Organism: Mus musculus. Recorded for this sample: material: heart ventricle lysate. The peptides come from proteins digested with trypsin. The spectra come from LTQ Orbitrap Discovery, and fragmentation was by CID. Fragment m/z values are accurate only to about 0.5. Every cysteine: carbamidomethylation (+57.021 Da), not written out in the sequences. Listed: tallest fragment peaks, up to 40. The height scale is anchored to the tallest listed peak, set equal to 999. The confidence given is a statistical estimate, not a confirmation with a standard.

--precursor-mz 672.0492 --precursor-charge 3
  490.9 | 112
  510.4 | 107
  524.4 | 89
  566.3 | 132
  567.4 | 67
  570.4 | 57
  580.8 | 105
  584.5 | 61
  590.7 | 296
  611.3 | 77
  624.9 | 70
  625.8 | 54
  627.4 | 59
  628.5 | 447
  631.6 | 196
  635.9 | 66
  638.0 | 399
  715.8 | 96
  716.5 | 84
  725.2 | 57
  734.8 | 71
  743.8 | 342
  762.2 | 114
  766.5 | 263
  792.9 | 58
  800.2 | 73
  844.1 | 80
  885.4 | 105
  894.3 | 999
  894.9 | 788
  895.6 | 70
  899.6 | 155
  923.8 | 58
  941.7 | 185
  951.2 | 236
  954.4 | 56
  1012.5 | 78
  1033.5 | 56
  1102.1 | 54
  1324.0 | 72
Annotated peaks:
* 510.4 = b_5-H2O
* 566.3 = y_4
* 570.4 = y_10²⁺
* 624.9 = b_12²⁺
* 725.2 = b_14²⁺
* 743.8 = y_13²⁺
* 766.5 = y_6
* 844.1 = y_15²⁺
* 885.4 = y_16-H2O²⁺
* 894.9 = y_16²⁺
* 951.2 = y_17²⁺
* 1033.5 = b_10
* 1324.0 = y_12
Potential peptides:
- ILTSLYALGTSKSIYVER (99%)
Chemical formula: C92H152N22O28 | Error: +5.5 ppm | Explained intensity: 36% | Backbone bonds with an ion: 9 of 17 | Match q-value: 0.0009 | Protein match: Ryanodine receptor 2 (Ryr2, E9Q401) | Organism: Mus musculus | Precursor neutral mass: 2013.126 Da | Residues the ladder does not order: S4-L5, A7-L8, G9-T10, S11-K12, S13-I14, Y15-R18